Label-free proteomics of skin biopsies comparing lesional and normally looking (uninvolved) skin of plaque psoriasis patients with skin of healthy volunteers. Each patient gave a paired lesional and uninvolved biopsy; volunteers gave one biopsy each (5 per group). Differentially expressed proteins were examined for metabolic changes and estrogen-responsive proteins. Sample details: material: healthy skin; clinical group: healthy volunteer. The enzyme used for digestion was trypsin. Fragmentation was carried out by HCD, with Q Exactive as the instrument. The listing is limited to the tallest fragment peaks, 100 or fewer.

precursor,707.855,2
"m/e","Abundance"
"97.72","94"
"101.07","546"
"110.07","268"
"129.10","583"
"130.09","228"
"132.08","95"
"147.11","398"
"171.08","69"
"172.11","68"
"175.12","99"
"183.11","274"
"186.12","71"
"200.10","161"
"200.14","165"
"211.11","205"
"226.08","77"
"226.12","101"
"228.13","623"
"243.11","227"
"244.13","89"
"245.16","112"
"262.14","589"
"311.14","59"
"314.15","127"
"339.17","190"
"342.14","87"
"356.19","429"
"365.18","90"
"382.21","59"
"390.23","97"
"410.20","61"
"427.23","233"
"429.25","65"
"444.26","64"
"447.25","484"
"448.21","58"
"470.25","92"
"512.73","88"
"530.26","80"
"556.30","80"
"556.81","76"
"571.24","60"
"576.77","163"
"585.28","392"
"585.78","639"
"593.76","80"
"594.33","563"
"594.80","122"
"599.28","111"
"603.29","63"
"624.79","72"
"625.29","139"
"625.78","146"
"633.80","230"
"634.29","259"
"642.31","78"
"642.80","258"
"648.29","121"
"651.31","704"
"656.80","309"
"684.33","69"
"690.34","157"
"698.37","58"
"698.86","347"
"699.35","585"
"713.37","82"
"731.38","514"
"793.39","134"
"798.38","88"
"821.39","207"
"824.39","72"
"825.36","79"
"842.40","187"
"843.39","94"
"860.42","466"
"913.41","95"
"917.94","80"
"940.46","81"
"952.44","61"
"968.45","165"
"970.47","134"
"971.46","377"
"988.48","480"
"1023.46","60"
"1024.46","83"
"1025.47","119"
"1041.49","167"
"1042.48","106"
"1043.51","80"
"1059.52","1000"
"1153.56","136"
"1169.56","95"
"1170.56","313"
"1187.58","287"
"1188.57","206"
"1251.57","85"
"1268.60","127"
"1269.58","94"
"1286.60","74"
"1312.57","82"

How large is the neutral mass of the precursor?
Neutral mass = 2 × (m/z − 1.00728) = 1413.695 Da.

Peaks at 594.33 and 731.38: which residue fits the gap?
Between the peaks lies a gap of 137.05, matching histidine (H), for which the residue mass is 137.06.

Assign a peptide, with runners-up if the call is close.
{"LNQAQEHFGKDK": "near certain"}

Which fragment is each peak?
y9 (1059.52), y11^2+ (651.31), y10-NH3^2+ (585.78), b2 (228.13), y2 (262.14), precursor-NH3^2+ (699.35), y1-H2O (129.10), y5 (594.33), imm. Q (101.07), y6 (731.38), y4 (447.25), y8 (988.48), y7 (860.42), b3 (356.19), y1 (147.11), y10-H2O^2+ (585.28), y8-NH3 (971.46), precursor-H2O^2+ (698.86), y10-NH3 (1170.56), y10 (1187.58), imm. H (110.07), y11-NH3^2+ (642.80), b4 (427.23), y1-NH3 (130.09), NQ internal (243.11), b7 (821.39), b2-NH3 (211.11), b3-NH3 (339.17), y7-H2O (842.40), a2 (200.14), b8 (968.45), QA internal (200.10), b10 (1153.56), a7 (793.39), y8-H2O (970.47), b11 (1268.60), NQA internal (314.15), b9 (1025.47), y9-NH3 (1042.48), y3 (390.23), y10-H2O (1169.56), y7-NH3 (843.39), HFGK internal (470.25), y2-H2O (244.13), b11-NH3 (1251.57), y6-H2O (713.37), a8 (940.46), y9^2+ (530.26), y11-H2O^2+ (642.31), GK internal (186.12), b6 (684.33), QA-CO internal (172.11), y4-H2O (429.25), b4-NH3 (410.20)

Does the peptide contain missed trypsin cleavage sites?
1, after K10.

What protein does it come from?
Serotransferrin (TF, P02787), residues 286 to 297.

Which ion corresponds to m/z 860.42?
The annotation at m/z 860.42 is y7, which stands for the last 7 residues (EHFGKDK), charge 1+.